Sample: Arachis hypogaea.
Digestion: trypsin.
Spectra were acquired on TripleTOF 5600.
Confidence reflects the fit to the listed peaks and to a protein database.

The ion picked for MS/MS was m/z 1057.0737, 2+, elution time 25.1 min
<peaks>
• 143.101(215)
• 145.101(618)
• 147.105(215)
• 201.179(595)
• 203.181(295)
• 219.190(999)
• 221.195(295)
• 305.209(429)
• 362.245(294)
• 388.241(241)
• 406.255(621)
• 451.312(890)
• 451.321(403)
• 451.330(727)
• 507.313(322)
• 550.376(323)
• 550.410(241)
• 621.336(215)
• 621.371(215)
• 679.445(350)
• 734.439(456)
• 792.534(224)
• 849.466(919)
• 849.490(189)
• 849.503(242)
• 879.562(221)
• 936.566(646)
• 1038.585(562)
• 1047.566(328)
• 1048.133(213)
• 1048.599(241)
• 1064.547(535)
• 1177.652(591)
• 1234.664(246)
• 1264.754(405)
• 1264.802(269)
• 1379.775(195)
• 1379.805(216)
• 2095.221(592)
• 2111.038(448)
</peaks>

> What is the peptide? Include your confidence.
[iTRAQ8plex]-TTNLDTNIGSLEVK[iTRAQ8plex] (0.99)

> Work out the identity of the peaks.
y1 at 451.321; y2 at 550.376; y3 at 679.445; y5 at 879.562; y6 at 936.566; y9 at 1264.754; y10 at 1379.775; b1 at 406.255; b2 at 507.313; b4 at 734.439; b5 at 849.466; b7 at 1064.547; b8 at 1177.652; b9 at 1234.664; prec-NH3(2+) at 1048.599